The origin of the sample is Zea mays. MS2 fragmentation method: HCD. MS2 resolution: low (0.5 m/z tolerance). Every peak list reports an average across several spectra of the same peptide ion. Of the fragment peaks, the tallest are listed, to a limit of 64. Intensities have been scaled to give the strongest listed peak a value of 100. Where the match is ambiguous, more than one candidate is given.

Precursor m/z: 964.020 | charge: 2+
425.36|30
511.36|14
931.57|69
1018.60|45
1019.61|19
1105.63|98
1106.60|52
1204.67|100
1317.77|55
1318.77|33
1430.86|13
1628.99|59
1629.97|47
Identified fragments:
ion	m/z
y9	931.57
y10	1018.60
y10 M+1	1019.61
y11	1105.63
y11 M+1	1106.60
y12	1204.67
y13	1317.77
y13 M+1	1318.77
y14	1430.86
y16	1628.99
y16 M+1	1629.97
Putative IDs:
  AGAVPTLIVSSPSAAEAVMR 0.90
Elemental formula: C83H143N23O27S; Source protein: Cytochrome P450 71C3 (CYP71C3, P93703); Taxon: Zea mays; Stretches of unproven order: A1-V4, P5-T6, P12-R20